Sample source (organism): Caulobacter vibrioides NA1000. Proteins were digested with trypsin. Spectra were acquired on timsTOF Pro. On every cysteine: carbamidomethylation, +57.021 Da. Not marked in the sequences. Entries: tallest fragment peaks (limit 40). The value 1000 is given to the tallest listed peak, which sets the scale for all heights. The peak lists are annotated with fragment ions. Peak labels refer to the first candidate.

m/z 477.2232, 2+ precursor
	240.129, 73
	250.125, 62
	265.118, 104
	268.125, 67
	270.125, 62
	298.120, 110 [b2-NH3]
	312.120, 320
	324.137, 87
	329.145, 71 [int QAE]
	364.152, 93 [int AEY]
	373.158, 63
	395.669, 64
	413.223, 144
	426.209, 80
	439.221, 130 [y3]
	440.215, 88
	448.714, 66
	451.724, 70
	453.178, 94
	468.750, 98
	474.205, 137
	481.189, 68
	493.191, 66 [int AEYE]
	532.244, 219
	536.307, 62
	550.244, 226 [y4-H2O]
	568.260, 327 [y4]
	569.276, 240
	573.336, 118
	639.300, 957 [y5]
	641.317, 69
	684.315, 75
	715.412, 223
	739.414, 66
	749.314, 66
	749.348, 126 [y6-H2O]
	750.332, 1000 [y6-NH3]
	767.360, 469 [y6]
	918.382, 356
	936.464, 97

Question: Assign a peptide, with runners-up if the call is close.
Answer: WQAEYEK
Probability: 99%
Other contenders: none

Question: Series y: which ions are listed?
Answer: y3, y4, y5 and y6.

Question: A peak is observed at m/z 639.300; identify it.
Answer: The ion at m/z 639.300 is y5, corresponding to the last 5 residues (AEYEK), charge 1+.

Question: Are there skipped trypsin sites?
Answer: Count: 0.